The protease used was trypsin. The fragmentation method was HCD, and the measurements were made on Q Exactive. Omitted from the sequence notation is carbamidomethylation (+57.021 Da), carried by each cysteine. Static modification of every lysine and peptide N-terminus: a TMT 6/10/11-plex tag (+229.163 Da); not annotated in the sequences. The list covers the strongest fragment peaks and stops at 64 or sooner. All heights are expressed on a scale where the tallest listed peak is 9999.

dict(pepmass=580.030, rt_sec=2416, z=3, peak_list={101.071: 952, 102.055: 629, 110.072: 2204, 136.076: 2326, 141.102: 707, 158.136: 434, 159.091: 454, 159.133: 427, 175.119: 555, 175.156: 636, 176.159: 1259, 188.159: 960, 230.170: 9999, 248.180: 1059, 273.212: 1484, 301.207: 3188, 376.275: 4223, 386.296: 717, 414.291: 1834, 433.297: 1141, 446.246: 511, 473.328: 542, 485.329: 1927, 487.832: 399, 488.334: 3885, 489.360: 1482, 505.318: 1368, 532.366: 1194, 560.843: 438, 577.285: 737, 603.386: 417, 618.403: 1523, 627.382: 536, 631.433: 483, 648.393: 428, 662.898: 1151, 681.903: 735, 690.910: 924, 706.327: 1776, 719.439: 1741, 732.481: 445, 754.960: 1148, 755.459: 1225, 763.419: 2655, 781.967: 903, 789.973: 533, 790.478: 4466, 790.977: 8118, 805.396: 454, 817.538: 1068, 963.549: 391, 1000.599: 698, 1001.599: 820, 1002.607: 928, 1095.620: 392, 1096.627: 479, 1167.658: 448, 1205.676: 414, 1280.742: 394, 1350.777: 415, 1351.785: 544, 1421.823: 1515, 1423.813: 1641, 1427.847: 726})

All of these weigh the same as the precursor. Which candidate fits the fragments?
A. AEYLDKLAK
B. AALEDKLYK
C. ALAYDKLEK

Best fit: C
b and y ions matched in the spectrum: 4 for A, 6 for B and 14 for C.

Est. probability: 0.99
Annotation:
- Imm-E, 102.055
- Imm-Y, 136.076
- whole tag, 230.170
- a1, 273.212
- b1, 301.207
- y1, 376.275
- a2, 386.296
- b2, 414.291
- b3, 485.329
- y4^2, 488.334
- y2, 505.318
- b6^2, 560.843
- y3, 618.403
- y6^2, 627.382
- b4, 648.393
- y7^2, 662.898
- b8^2, 681.903
- y8^2, 719.439
- b5, 763.419